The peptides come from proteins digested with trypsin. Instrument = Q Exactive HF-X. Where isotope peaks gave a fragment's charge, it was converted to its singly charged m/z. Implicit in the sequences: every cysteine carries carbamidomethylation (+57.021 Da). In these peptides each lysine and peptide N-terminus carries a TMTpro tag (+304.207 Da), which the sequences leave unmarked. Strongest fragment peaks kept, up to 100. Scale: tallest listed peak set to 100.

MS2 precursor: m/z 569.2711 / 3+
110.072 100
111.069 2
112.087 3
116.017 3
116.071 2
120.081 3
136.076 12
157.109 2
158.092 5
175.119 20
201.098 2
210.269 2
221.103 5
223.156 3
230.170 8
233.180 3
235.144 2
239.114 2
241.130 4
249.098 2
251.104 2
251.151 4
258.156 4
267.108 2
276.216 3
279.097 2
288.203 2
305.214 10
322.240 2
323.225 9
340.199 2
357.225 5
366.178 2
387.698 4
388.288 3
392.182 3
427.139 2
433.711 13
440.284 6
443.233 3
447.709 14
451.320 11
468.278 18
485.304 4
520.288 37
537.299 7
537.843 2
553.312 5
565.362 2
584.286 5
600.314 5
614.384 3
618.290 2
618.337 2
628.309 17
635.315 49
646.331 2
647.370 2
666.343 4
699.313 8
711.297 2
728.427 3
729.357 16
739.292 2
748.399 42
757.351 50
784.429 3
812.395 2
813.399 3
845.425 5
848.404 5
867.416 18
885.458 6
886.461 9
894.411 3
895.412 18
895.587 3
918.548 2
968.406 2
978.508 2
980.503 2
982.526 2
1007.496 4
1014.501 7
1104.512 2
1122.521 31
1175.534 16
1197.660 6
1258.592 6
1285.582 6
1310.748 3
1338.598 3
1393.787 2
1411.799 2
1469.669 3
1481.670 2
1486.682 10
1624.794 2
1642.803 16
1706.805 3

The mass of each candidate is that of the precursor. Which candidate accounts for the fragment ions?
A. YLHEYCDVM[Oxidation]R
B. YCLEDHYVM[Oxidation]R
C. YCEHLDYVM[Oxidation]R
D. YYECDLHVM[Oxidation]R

The answer is C. Matched ions (b and y): 3 for A, 6 for B, 12 for C and 3 for D.

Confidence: 99%
What each peak is:
imm. H 110.072
imm. R-17 112.087
imm. Y 136.076
y1-18 157.109
y1-17 158.092
y1 175.119
internal HL-28 223.156
internal EH-28 239.114
internal EH-18 249.098
internal DY-28 251.104
internal HL 251.151
y2-64 258.156
internal EH 267.108
internal DY 279.097
whole tag 305.214
y3-64 357.225
internal HLD 366.178
internal LDY 392.182
internal CEH 427.139
a1 440.284
b4(2+) 447.709
b1 468.278
y4-64 520.288
y4 584.286
a2 600.314
b2 628.309
y5-64 635.315
y5 699.313
a3 729.357
y6-64 748.399
b3 757.351
y6 812.395
y7-64 885.458
b4 894.411
b5 1007.496
y8-64 1014.501
b6-18 1104.512
b6 1122.521
b7 1285.582